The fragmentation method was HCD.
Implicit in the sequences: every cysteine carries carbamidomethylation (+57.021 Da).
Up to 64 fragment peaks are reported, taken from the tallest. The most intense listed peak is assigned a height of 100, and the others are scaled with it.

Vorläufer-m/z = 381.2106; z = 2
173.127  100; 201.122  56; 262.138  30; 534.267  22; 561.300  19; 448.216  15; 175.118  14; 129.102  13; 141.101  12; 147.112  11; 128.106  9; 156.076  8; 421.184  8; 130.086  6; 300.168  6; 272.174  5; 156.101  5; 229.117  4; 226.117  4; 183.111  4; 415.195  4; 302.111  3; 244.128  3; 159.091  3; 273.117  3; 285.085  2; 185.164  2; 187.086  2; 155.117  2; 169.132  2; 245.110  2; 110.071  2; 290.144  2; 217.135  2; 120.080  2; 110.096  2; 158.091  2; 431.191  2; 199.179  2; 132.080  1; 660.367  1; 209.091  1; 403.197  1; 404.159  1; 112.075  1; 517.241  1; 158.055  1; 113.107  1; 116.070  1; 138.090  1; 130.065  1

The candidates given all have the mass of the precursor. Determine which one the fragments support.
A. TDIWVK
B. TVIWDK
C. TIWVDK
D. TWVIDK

The answer is B, TVIWDK.

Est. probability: 99%
Fragment matches:
147.112: y1
262.138: y2
448.216: y3
561.300: y4
660.367: y5
201.122: b2
129.102: y1-H2O
130.086: y1-NH3
244.128: y2-H2O
245.110: y2-NH3
431.191: y3-NH3
183.111: b2-H2O
173.127: a2
272.174: int(IW-CO)
300.168: int(IW)
302.111: int(WD)
415.195: int(IWD)
159.091: imm. W